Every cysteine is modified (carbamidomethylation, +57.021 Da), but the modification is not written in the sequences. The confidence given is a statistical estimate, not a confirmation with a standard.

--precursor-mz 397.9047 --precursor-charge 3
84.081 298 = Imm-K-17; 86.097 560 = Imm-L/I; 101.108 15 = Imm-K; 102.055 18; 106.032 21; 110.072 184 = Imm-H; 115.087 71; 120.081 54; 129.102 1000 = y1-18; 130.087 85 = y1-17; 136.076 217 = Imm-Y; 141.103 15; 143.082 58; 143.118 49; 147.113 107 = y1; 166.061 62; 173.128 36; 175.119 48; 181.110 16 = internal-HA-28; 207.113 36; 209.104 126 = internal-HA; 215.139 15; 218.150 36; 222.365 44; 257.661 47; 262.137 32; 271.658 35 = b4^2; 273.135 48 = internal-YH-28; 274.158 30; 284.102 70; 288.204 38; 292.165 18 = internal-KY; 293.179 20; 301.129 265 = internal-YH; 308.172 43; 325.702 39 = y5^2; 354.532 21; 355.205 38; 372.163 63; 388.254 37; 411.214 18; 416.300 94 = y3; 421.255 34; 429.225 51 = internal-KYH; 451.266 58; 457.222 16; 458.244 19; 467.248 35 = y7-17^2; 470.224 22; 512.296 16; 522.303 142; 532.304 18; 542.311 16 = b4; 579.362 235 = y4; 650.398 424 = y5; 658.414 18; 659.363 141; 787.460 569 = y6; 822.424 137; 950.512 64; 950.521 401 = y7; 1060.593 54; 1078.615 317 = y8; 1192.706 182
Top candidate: LKYHAYLRK [very high]
PTMs: none; Formula: C57H90N16O12; Explained intensity: 73%; Bond coverage: 7 of 8; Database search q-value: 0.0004; Protein match: 60S ribosomal protein L16 (BJF96_g6488, A0A2J8ENU3); Protein positions: 53-61; Species: Verticillium dahliae; Precursor neutral mass: 1190.692 Da

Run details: Sample organism: Verticillium dahliae JR2. The sample: strain: JR2; material: mycelium; medium: simulated xylem medium; time: 2 days; extract: GFP pull-down eluate. Peptides were generated by digestion with trypsin. Instrument: Q Exactive HF. Fragment m/z values are singly charged equivalents where a charge could be assigned, and as recorded otherwise.